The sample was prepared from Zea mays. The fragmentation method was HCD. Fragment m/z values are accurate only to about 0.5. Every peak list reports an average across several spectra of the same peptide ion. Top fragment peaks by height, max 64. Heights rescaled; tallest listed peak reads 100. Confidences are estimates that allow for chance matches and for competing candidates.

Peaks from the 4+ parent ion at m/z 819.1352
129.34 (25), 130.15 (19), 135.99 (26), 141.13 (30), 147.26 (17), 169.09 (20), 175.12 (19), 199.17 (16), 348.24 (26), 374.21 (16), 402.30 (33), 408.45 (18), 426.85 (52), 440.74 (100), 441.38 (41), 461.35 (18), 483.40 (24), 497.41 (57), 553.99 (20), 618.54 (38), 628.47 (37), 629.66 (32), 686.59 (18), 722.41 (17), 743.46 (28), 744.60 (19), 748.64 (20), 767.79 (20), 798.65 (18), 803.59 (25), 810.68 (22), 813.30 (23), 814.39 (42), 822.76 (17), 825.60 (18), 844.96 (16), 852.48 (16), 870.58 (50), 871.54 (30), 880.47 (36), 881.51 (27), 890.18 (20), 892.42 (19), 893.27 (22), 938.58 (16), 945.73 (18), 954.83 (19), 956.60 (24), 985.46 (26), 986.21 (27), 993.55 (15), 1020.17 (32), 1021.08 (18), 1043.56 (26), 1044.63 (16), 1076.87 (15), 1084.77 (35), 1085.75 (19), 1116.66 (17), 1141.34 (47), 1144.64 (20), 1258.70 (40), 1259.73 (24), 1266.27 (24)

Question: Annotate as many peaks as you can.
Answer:
y1	147.26
y4	348.24
y5	461.35
y7	722.41
y9	956.60
y10	1043.56
y11	1144.64
y12	1258.70
y13^2	686.59
y15^2	825.60
y16^2	890.18
y18^2	1020.17
y19^2	1084.77
y20^2	1141.34
y22^2	1266.27
b2	169.09
b7	743.46
b8	880.47
b8^2	440.74
b9	993.55
b9^2	497.41
b10^2	553.99
b11^2	618.54
b13^2	748.64
b15^2	870.58
a2	141.13
a8	852.48
y9-H2O or b24^3	938.58
y17^2 or y25^3	954.83
imm(Y)	135.99
y10 13C	1044.63
y12 13C	1259.73

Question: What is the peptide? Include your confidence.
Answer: PAENM(+15.99)IAHIIEMEEDYINTSHPNFIGGSK
Probability correct: 99%
Alternatives: none in contention

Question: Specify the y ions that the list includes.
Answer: y1, y4, y5, y7, y9, y10, y11, y12, y13, y15, y16, y18, y19, y20 and y22.